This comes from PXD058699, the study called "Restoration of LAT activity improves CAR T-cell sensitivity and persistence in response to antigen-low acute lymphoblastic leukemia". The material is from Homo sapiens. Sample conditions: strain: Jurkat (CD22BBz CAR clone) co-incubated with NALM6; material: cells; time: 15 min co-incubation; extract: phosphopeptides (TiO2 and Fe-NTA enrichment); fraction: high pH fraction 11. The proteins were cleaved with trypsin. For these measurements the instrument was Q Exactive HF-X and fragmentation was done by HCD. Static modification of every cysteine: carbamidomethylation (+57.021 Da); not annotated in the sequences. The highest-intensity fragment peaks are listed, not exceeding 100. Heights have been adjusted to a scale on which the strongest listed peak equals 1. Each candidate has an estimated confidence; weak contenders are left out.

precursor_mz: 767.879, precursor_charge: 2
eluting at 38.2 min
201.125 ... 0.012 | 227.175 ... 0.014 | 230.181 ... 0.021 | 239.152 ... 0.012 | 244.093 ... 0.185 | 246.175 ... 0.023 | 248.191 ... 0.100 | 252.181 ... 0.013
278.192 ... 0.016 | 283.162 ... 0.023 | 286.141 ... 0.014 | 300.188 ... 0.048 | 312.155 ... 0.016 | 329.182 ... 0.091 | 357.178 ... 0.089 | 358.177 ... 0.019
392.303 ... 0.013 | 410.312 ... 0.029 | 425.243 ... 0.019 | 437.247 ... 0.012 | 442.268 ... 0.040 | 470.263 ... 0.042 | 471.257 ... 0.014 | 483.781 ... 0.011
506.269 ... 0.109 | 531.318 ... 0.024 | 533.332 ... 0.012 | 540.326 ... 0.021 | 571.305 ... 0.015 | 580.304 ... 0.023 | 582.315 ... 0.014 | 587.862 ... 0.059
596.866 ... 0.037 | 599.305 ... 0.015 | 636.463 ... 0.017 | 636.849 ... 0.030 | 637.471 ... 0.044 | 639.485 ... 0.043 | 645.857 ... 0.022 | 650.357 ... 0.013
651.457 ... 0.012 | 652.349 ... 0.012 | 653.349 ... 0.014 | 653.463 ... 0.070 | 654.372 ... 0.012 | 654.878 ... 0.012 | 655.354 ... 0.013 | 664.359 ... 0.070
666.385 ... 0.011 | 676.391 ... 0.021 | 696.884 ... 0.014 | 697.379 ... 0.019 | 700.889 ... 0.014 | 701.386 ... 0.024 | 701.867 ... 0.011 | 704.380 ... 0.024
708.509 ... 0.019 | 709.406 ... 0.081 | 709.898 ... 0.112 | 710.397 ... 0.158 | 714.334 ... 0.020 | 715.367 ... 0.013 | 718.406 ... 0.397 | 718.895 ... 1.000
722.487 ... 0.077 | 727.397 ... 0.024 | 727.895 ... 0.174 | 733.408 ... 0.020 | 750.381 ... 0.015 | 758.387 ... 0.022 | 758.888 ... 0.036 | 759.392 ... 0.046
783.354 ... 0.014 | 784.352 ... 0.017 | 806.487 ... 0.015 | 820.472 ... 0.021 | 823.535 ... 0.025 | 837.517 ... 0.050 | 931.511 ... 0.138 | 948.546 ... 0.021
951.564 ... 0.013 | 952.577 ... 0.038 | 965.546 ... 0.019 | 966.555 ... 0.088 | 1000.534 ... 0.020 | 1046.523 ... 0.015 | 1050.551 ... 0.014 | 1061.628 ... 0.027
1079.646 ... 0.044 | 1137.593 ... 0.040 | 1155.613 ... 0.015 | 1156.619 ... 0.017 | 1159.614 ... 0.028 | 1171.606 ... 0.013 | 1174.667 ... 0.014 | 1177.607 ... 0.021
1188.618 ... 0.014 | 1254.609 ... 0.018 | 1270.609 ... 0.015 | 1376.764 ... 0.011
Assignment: HR[Label:13C(6)]HS[Phospho]PTGPPGFPR[Label:13C(6)]
Confidence in the match: 90%
Modified residues: a heavy SILAC label on R2, phosphorylation on S4 and a heavy SILAC label on R13
Elemental formula: C52[13C]12H96N23O19P
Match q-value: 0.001
From protein: RNA-binding protein 10 (RBM10, P98175)
Species: Homo sapiens
Residues whose order the peaks leave open: H1-R2, P5-T6, P8-F11, P12-R13
Fragment assignments:
y2+ 278.192
b2-NH3+ 283.162
b2+ 300.188
b3+ 437.247
b4-H3PO4+ 506.269
y12-H3PO4++ 650.357
y6+ 676.391
parent-H3PO4++ 718.895
y7+ 733.408
y9+ 931.511
y10-H3PO4+ 1000.534
y11-H3PO4+ 1137.593